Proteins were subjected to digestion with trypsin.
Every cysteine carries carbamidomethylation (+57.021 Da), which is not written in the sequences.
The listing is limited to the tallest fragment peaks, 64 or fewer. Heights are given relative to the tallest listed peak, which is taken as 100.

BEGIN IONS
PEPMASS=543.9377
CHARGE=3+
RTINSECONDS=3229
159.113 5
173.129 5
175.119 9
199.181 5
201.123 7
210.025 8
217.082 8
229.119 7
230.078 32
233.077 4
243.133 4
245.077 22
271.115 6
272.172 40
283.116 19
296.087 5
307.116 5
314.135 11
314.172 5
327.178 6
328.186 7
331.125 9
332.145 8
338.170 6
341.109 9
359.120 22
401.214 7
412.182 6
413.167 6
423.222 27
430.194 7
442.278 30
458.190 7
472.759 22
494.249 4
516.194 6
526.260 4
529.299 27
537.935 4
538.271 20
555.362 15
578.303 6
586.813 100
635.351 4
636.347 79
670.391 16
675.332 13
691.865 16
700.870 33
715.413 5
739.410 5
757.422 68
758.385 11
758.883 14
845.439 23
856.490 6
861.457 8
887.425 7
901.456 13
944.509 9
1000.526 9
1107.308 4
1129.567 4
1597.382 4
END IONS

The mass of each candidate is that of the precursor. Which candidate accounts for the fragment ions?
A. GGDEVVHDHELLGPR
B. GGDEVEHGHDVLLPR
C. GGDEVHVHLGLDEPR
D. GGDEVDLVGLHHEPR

Answer: D (GGDEVDLVGLHHEPR). Matched b and y ions by option: 11 for A, 9 for B, 10 for C and 18 for D.

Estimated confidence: 99%
Fragment assignments: 175.12 y1; 201.12 internal-EV-CO; 217.08 internal-DE-CO; 229.12 internal-EV; 230.08 b3; 245.08 internal-DE; 272.17 y2; 328.19 internal-VDL; 331.13 a4; 338.17 y5 2+; 341.11 b4-H2O; 359.12 b4; 401.21 y3; 423.22 y7 2+; 430.19 a5; 458.19 b5; 472.76 y8 2+; 529.30 y9 2+; 537.94 parent-H2O 3+; 538.27 y4; 578.30 y10-NH3 2+; 586.81 y10 2+; 636.35 y11 2+; 675.33 y5; 691.87 y12-H2O 2+; 700.87 y12 2+; 758.39 y13 2+; 758.88 y13 2+ 13C; 845.44 y7; 944.51 y8